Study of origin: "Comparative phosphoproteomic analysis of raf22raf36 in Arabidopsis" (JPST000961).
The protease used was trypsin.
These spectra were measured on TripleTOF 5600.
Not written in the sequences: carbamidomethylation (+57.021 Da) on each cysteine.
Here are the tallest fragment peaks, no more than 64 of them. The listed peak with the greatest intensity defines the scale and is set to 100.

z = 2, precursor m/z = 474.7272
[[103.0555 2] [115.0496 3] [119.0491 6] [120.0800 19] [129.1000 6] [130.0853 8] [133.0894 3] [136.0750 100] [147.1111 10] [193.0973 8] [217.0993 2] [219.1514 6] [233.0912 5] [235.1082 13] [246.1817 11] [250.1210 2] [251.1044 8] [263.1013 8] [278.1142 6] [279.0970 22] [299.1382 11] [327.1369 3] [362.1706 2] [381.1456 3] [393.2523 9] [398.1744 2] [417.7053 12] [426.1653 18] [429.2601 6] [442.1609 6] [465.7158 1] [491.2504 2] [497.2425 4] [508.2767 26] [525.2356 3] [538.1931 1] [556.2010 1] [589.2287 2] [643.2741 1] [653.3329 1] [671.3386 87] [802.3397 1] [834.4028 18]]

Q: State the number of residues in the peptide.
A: Residues: 8.

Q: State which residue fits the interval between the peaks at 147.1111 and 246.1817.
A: The residue matching the gap of 99.0706 is valine (V), residue mass 99.0684.

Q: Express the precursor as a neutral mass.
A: From (m/z − 1.00728) × 2 we get 947.440 Da.

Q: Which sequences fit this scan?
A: GGYYDFVK (prob. 99%)

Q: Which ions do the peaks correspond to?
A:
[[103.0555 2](unassigned) [115.0496 3](b2) [119.0491 6](unassigned) [120.0800 19](imm. F) [129.1000 6](unassigned) [130.0853 8](y1-NH3) [133.0894 3](unassigned) [136.0750 100](imm. Y) [147.1111 10](y1) [193.0973 8](unassigned) [217.0993 2](unassigned) [219.1514 6](unassigned) [233.0912 5](unassigned) [235.1082 13](int. DF-CO) [246.1817 11](y2) [250.1210 2](a3) [251.1044 8](int. YD-CO) [263.1013 8](int. DF) [278.1142 6](b3) [279.0970 22](int. YD) [299.1382 11](unassigned) [327.1369 3](unassigned) [362.1706 2](int. DFV) [381.1456 3](unassigned) [393.2523 9](y3) [398.1744 2](unassigned) [417.7053 12](y6++) [426.1653 18](int. YDF) [429.2601 6](unassigned) [442.1609 6](int. YYD) [465.7158 1](p-H2O++) [491.2504 2](y4-NH3) [497.2425 4](unassigned) [508.2767 26](y4) [525.2356 3](int. YDFV) [538.1931 1](b5-H2O) [556.2010 1](b5) [589.2287 2](int. YYDF) [643.2741 1](unassigned) [653.3329 1](y5-H2O) [671.3386 87](y5) [802.3397 1](b7) [834.4028 18](y6)]

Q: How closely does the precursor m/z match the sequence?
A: m/z calculated: 474.7267. Resulting error: +1.0 ppm.

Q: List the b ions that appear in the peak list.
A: b2, b3, b5 and b7.

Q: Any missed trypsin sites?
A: Zero missed sites.

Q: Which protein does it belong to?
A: Beta carbonic anhydrase 1, chloroplastic (BCA1, P27140), residues 311 to 318; number of other genes with the same peptide: 2.